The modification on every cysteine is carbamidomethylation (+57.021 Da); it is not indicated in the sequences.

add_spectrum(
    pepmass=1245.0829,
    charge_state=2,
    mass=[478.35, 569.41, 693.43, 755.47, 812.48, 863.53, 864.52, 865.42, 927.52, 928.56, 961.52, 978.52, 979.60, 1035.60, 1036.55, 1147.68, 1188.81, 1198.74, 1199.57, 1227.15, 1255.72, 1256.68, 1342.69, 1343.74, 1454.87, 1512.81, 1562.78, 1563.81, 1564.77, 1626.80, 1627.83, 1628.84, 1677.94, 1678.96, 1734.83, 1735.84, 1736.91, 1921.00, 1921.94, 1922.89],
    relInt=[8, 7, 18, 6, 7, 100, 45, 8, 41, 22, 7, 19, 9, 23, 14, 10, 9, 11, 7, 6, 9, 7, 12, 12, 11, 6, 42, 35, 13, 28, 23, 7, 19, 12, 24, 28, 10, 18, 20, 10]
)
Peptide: IPSASIWGN[+0.9840]GYSGYGN[+0.9840]GITNTTTR
Chance of being right: 98%
Competing matches: none in contention
PTMs: deamidation on N9 and deamidation on N16; Monoisotopic mass: 2488.1506 Da; Error: +0.2 ppm; Intensity explained: 92%; Protein match: SWI/SNF chromatin-remodeling complex subunit SNF5 (SNF5, P18480); Protein positions: 402-425; Residues the ladder does not order: P2-I6, G10-Y11, G17-I18, T19-N20, T21-R24
Assigned peaks: 478.35 y4 | 693.43 y6 | 863.53 y8 | 978.52 y9 | 1035.60 y10 | 1198.74 y11 | 1255.72 y12 | 1342.69 y13 | 1562.78 y15 | 1677.94 y16 | 1734.83 y17 | 1921.00 y18 | 1188.81 y23(2+) | 569.41 b6 | 755.47 b7 | 812.48 b8 | 927.52 b9 | 1147.68 b11 | 1454.87 b14 | 1626.80 b16 | 961.52 y9-17 | 864.52 y8 iso1 | 928.56 b9 iso1 | 979.60 y9 iso1 | 1036.55 y10 iso1 | 1199.57 y11 iso1 | 1256.68 y12 iso1 | 1343.74 y13 iso1 | 1563.81 y15 iso1 | 1627.83 b16 iso1 | 1678.96 y16 iso1 | 1735.84 y17 iso1 | 1921.94 y18 iso1

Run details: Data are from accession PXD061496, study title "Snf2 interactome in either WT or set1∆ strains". The analysed material came from Saccharomyces cerevisiae. Experimental condition: material: Snf2-GFP affinity purification; extract: GFP nanobody pull-down, in-gel trypsin digest. The digestion used trypsin. Instrument = Orbitrap Fusion. Fragment m/z values are accurate only to about 0.5.